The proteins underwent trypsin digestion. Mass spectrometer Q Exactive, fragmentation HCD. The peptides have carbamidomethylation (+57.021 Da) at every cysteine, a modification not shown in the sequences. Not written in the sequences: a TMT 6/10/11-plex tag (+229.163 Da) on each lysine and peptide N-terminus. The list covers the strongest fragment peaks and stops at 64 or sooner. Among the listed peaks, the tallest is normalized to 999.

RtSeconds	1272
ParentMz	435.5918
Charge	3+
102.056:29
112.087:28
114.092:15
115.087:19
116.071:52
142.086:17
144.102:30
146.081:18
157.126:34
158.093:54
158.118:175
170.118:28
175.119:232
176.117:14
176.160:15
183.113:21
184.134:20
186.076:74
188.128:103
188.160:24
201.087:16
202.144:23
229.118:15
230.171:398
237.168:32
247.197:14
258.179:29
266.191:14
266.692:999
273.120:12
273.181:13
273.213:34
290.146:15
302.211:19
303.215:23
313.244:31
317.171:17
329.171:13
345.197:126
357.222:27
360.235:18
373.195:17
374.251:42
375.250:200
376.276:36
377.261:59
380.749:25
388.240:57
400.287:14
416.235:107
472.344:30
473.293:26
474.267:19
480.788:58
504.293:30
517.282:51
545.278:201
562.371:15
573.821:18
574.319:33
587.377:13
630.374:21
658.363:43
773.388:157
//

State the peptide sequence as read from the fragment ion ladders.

For the precursor at m/z 435.5918 in charge state 3+, the neutral mass is 1303.754 Da.

Take a proton (1.007) as the start and read the b series from the N-terminus:
b1 345.197: +344.190 = D with the terminal +229.16
b2 416.235: +71.038 = A
b3 545.278: +129.043 = E
b4 658.363: +113.085 = L/I
b5 773.388: +115.025 = D
Last b -> MH+ - H2O (whole peptide): 513.36 = a gap, perhaps K(+229.16) + R

The steps fix DAELD[gap 513.36], where a mass stands for residues that they leave open. L = Leu or Ile.

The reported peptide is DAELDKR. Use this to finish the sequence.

The gap of 513.36 is K[TMT6plex]R, calculated 513.359.
Whole peptide: calculated 1303.750 Da, measured 1303.754.

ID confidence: 98%
Labelled peaks:
102.056,imm E
112.087,imm R-17
158.093,y1-17
175.119,y1
201.087,int. AE
229.118,int. LD
230.171,whole tag
258.179,y2-17^2+
266.692,y2^2+
345.197,b1
380.749,y4^2+
388.240,a2
416.235,b2
473.293,int. DK
480.788,y6^2+
517.282,a3
545.278,b3
630.374,y3-17
658.363,b4
773.388,b5